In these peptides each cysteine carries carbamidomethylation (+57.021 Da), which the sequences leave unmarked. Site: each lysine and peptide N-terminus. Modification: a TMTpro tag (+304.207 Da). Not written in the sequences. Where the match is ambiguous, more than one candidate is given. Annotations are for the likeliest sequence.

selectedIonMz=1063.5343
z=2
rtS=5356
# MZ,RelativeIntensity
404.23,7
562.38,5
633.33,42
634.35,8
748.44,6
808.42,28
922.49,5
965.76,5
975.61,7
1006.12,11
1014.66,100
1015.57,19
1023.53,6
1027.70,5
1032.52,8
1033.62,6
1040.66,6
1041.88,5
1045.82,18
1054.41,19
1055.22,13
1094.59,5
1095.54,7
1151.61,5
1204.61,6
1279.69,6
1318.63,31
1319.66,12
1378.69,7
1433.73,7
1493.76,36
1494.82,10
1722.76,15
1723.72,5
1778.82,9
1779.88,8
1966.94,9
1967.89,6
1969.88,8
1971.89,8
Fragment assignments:
y(7)	633.33
y(8)	748.44
y(10)	975.61
y(12)	1204.61
y(13)	1318.63
y(14)	1433.73
y(17)	1722.76
b(1)	404.23
b(3)	562.38
b(5)	808.42
b(6)	922.49
b(7)	1023.53
b(8)	1151.61
b(9)	1279.69
b(10)	1378.69
b(11)	1493.76
b(15)-NH3	1778.82
precursor-H2O(2+)	1054.41
y(7) isotope	634.35
y(13) isotope	1319.66
b(11) isotope	1494.82
y(17) isotope	1723.72
b(15)-NH3 isotope	1779.88
Best hit: VSAMDNTQQVDGSASVGR (99%)
Modified residues: only the fixed ones; Formula: C79[13C]7H145N25[15N]2O33S; Share of listed intensity explained: 55%; Bond coverage: 10 of 17; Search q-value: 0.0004; Organism: Homo sapiens; Observed mass: 2125.054 Da

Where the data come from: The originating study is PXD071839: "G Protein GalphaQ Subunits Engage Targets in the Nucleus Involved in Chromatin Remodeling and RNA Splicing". The biological material was derived from Homo sapiens. Proteolytic enzyme: trypsin. Instrument and fragmentation method: Orbitrap Fusion, CID. Fragment tolerance: 0.5 m/z.